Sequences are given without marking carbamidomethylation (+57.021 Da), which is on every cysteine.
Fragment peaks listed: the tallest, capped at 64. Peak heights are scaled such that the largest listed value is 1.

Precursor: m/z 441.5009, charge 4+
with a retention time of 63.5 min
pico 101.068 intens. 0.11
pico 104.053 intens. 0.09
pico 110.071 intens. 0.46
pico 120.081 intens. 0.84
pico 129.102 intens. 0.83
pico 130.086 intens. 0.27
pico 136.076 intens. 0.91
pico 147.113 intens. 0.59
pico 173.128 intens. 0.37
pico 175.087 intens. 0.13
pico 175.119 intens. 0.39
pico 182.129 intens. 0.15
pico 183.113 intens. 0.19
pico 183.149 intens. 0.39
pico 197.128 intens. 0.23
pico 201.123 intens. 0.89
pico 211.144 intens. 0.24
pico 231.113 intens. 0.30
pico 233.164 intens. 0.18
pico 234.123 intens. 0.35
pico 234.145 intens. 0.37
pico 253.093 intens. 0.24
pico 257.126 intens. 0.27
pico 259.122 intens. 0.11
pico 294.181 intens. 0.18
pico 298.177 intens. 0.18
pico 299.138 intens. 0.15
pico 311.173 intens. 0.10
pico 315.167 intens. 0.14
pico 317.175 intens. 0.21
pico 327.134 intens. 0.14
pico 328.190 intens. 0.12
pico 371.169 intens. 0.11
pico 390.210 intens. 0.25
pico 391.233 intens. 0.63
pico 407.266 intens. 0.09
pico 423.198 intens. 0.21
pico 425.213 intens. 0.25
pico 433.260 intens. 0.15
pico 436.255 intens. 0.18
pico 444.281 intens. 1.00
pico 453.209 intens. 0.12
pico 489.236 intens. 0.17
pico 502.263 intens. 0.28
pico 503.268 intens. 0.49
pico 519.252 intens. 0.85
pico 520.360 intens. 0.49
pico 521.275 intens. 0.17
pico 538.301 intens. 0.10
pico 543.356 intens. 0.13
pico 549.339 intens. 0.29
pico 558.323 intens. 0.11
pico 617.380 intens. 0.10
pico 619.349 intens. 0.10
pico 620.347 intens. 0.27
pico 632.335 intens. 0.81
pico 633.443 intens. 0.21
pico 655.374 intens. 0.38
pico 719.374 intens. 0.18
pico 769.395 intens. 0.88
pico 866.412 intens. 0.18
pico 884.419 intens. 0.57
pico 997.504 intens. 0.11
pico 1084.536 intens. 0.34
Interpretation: QVKPLLSLDHIESQR 99%
Modified residues: none | Molecular formula: C77H131N23O24 | Monoisotopic mass: 1761.9737 Da | Precursor mass error: +0.4 ppm | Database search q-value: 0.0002 | Source protein: NADH dehydrogenase [ubiquinone] 1 alpha subcomplex subunit 6 (g.12955, A0A1B6EMT6) | Precursor neutral mass: 1761.974 Da
Labelled peaks: 175.119: y1 | 390.210: y3 | 519.252: y4 | 632.335: y5 | 769.395: y6 | 884.419: y7 | 997.504: y8 | 1084.536: y9 | 866.412: y7-H2O | 436.255: b4-NH3 | 549.339: b5-NH3 | 453.209: int SLDH | 110.071: immonium H

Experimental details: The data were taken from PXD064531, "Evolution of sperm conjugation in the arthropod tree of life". The sample: organism: Cuerna striata; material: spermatostyles (pooled from several males); extract: SDS-PAGE gel slice, in-gel tryptic digest; fraction: gel slice 3. Digestion: trypsin. Mass spectrometer used: Orbitrap Fusion Lumos.